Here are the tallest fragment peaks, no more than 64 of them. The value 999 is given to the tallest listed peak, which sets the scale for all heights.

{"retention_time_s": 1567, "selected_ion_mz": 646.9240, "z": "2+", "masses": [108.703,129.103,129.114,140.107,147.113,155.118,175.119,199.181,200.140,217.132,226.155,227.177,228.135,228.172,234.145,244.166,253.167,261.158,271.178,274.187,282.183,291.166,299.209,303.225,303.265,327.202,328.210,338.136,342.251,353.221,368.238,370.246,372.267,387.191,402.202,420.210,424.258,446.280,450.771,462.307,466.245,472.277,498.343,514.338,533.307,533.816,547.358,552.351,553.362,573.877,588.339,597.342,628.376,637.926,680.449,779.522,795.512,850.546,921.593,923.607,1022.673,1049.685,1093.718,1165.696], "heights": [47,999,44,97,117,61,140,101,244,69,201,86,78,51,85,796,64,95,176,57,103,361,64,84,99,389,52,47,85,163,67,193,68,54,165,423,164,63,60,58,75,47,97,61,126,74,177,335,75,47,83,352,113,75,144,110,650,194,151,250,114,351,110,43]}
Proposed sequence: AKAVKPK[Propionyl]AAKPK
Assignment confidence: good, 90%
Other contenders: none
Modified residues: propionylation on K7; Elemental formula: C60H109N17O14; Monoisotopic mass: 1291.8340 Da; Matched intensity: 65%; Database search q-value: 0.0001; Measured neutral mass: 1291.833 Da; Order not shown by the fragments: A1-K2, P6-K7
Assigned peaks: 147.113: y(1) +K; 244.166: y(2) +P; 372.267: y(3) +K; 514.338: y(5) +AA; 795.512: y(7) +PK[Propionyl]; 923.607: y(8) +K; 462.307: y(8)^2; 1022.673: y(9) +V; 1093.718: y(10) +A; 547.358: y(10)^2; 200.140: b(2) +AK; 271.178: b(3) +A; 370.246: b(4) +V; 498.343: b(5) +K; 779.522: b(7) +PK[Propionyl]; 850.546: b(8) +A; 921.593: b(9) +A; 1049.685: b(10) +K; 573.877: b(11)^2 +P; 129.103: y(1)-H2O; 226.155: y(2)-H2O; 253.167: b(3)-H2O; 353.221: b(4)-NH3; 342.251: a(4); 637.926: parent-H2O^2; 228.172: VK internal; 282.183: PK[Propionyl] internal; 299.209: KAV internal; 327.202: K[Propionyl]AA internal; 424.258: PK[Propionyl]AA internal; 552.351: PK[Propionyl]AAK internal

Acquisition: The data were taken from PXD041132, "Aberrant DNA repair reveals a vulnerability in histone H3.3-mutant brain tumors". The sample under study is from Homo sapiens. Recorded for this sample: strain: U2OS; material: cells (histone gel bands from total extract). The peptides come from proteins digested with trypsin. MS/MS on Q Exactive HF, fragmentation by HCD.